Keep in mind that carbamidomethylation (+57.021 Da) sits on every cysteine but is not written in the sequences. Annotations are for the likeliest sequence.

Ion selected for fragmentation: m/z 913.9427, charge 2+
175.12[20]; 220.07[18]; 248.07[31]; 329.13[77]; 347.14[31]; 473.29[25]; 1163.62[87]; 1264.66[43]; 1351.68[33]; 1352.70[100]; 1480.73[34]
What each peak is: y1 = 175.12 | y4 = 473.29 | y11 = 1163.62 | y12 = 1264.66 | y13 = 1351.68 | y14 = 1480.73 | b2 = 248.07 | b3 = 347.14 | b3-H2O = 329.13 | a2 = 220.07
Putative peptide: CSVESTGGSVYNLNAIR (prob. 90%)
Modified residues: only the fixed ones; Chemical formula: C75H123N23O28S; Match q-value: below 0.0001; Observed mass: 1825.871 Da; Stretches of unproven order: C1-S2, G7-L13, N14-I16

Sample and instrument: Peptides were produced with trypsin as the protease. The mass spectrometer used for acquisition was Q Exactive.